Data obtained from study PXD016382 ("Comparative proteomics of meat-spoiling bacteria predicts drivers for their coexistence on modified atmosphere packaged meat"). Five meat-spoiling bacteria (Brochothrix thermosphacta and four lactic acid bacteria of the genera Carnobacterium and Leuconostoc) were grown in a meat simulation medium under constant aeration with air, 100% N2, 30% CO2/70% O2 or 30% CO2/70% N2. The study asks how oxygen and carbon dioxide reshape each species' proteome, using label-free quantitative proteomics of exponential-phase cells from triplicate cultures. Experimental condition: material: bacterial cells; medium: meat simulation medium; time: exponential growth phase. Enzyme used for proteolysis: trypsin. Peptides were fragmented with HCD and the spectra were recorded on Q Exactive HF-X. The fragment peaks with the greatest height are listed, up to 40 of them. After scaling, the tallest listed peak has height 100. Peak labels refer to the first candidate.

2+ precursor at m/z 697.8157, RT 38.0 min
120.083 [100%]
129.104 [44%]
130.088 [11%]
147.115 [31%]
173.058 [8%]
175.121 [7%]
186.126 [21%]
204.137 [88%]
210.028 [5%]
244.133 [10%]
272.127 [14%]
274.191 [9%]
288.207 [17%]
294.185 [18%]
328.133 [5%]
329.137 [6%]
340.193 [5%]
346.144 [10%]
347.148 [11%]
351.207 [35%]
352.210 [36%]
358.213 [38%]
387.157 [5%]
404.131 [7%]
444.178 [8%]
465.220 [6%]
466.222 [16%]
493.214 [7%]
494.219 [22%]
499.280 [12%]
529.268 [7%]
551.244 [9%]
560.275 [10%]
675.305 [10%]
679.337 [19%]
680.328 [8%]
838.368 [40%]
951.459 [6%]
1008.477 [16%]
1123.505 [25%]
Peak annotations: 147.12 = y1; 358.21 = y3; 560.28 = y5; 675.31 = y6; 838.37 = y7; 951.46 = y8; 1008.48 = y9; 1123.51 = y10; 173.06 = b2; 272.13 = b3; 387.16 = b4; 444.18 = b5; 129.10 = y1-H2O; 130.09 = y1-NH3; 244.13 = a3
Likeliest peptide: N[Deamidated]GVDGIYDSDPNK (very high, 98%)
Modified residues: deamidation on N1; Theoretical neutral mass: 1393.5998 Da; Precursor mass error: +12.2 ppm; Matched intensity: 36%; Cleavages seen: 9 of 12; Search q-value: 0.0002; Order not fixed by the main ion series: N1-G2, S9-D10, P11-N12